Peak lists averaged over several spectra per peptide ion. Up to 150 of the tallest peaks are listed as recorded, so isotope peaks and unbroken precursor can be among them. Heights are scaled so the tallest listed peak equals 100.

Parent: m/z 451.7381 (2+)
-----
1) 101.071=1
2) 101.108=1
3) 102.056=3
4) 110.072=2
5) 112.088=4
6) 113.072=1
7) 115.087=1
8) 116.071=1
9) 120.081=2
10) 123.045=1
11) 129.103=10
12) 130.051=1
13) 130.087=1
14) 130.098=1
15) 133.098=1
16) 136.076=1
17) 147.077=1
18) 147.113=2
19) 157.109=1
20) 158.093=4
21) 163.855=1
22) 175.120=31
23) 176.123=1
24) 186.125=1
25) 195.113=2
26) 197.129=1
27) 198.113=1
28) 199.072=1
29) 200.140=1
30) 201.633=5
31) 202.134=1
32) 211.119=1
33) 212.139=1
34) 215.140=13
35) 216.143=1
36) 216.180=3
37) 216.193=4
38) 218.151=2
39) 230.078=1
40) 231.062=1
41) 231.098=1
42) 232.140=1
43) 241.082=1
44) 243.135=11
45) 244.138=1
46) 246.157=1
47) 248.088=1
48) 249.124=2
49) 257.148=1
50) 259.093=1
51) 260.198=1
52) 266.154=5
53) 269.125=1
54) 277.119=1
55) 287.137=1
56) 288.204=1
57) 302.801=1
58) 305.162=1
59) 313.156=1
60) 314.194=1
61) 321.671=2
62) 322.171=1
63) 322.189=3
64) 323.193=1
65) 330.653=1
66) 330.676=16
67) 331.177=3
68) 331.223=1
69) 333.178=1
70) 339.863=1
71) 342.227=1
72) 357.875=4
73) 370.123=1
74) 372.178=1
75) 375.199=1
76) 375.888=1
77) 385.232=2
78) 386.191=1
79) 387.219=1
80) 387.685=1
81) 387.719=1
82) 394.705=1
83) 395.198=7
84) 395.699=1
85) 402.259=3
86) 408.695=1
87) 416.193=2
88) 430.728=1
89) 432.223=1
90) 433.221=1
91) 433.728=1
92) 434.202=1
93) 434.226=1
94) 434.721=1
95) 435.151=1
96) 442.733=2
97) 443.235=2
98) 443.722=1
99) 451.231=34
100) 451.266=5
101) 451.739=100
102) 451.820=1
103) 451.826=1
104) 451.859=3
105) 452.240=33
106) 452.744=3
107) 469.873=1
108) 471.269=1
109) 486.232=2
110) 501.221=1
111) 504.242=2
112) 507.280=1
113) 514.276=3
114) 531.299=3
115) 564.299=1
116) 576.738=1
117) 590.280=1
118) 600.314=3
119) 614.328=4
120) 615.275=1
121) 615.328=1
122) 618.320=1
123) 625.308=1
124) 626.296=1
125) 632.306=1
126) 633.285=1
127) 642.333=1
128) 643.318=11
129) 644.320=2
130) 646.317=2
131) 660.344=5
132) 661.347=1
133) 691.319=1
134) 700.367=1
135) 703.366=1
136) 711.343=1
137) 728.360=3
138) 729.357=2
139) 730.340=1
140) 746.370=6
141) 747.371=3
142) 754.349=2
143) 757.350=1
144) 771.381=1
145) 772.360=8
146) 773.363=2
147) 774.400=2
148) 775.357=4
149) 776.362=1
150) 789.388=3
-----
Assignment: LEEEARR (near certain)
PTMs: none | Chemical formula: C36H63N13O14 | Monoisotopic mass: 901.4617 Da | Explained intensity: 57% | Bond coverage: 6 of 6 | From protein: Translation initiation factor IF-2 (infB, P0A705) | Protein positions: 195-201 | Species: Escherichia coli | Residues the ladder does not order: none
What each peak is: 102.056: immonium E; 112.088: immonium R-NH3; 157.109: y1-H2O; 158.093: y1-NH3; 175.120: y1; 176.123: y1 13C; 215.140: a2; 216.143: a2 13C; 231.098: internal EE-CO; 241.082: internal EE-H2O; 243.135: b2; 244.138: b2 13C; 257.148: y4-H2O^2; 259.093: internal EE; 266.154: y4^2; 314.194: y2-NH3; 321.671: y5-H2O^2; 322.171: y5-H2O^2 13C; 330.676: y5^2; 331.177: y5^2 13C; 331.223: y2; 372.178: b3; 385.232: y3-NH3; 386.191: y6-H2O^2; 395.198: y6^2; 395.699: y6^2 13C; 402.259: y3; 442.733: p-H2O^2; 443.235: p-H2O^2 13C; 451.739: p^2; 486.232: internal EEAR; 501.221: b4; 514.276: y4-NH3; 531.299: y4; 642.333: y5-H2O; 643.318: y5-NH3; 644.320: y5-NH3 13C; 660.344: y5; 661.347: y5 13C; 700.367: a6; 728.360: b6; 729.357: b6 13C; 771.381: y6-H2O; 772.360: y6-NH3; 773.363: y6-NH3 13C; 789.388: y6

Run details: This one is from Escherichia coli. Precursor fragmentation: HCD.